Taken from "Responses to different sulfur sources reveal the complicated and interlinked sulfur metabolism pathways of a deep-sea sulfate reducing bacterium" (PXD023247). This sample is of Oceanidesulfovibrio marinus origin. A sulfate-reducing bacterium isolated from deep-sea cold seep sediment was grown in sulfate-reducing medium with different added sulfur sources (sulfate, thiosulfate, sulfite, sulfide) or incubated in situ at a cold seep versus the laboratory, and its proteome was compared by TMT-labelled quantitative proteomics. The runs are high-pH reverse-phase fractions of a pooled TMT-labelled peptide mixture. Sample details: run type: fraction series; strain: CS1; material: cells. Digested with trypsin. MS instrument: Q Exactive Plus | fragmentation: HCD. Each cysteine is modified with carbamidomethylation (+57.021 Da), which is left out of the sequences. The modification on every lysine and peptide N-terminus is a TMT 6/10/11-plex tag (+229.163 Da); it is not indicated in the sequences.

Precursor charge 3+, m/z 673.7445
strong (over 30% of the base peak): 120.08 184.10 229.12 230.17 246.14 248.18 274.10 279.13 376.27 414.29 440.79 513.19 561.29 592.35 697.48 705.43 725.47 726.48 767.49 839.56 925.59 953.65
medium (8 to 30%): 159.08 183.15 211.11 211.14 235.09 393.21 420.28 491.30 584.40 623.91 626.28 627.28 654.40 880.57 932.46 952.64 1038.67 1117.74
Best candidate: DLPVILFSSLITDK
Confidence: near certain
Other possibilities: none in contention
Mods: only the fixed ones; Chemical formula: C89[13C]8H161N17[15N]2O26; Precursor error: +2.3 ppm; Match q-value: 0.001; Measured neutral mass: 2018.212 Da
Explained peaks: {"y(1)": 376.27, "y(2)": 491.30, "y(3)": 592.35, "y(4)": 705.43, "b(4)": 654.40, "b(5)": 767.49, "b(6)": 880.57, "F immonium": 120.08, "intact tag": 230.17}